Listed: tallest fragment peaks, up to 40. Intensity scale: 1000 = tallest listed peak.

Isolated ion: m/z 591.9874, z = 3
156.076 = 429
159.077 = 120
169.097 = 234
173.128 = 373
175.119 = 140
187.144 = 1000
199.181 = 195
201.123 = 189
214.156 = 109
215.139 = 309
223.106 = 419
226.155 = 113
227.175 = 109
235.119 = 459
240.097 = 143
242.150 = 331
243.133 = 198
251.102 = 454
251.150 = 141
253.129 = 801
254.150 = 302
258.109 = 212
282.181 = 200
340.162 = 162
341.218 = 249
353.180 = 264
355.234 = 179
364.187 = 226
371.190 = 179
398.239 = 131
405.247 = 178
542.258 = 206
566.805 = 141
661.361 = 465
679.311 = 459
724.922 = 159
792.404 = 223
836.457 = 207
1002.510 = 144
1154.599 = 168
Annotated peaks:
y1 156.076
y2 253.129
y5 542.258
y6 679.311
y6^2+ 340.162
y7 792.404
y10^2+ 566.805
b2 159.077
y2-18 235.119
y9-17 1002.510
b3-18 254.150
int LQV 341.218
int LEQ-18 353.180
int QLL 355.234
int LEQ 371.190
Call: ASLEQLLQVLHSTTPH (prob. 90%)
Formula: C78H128N22O25
Calculated mass: 1772.9421 Da
Error: -1.0 ppm
Matched intensity: 40%
Backbone bonds with an ion: 7 of 15
Specificity: one end was not made by the enzyme
Residues whose order the peaks leave open: A1-S2, L3-L6, L7-V9, S12-T14

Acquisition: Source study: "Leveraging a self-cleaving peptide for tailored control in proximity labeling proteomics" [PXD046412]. The sample comes from Homo sapiens. Recorded for this sample: material: cells; extract: streptavidin pull-down of biotinylated proteins. The proteins underwent trypsin digestion. Recorded on Q Exactive HF. Where isotope peaks gave a fragment's charge, it was converted to its singly charged m/z.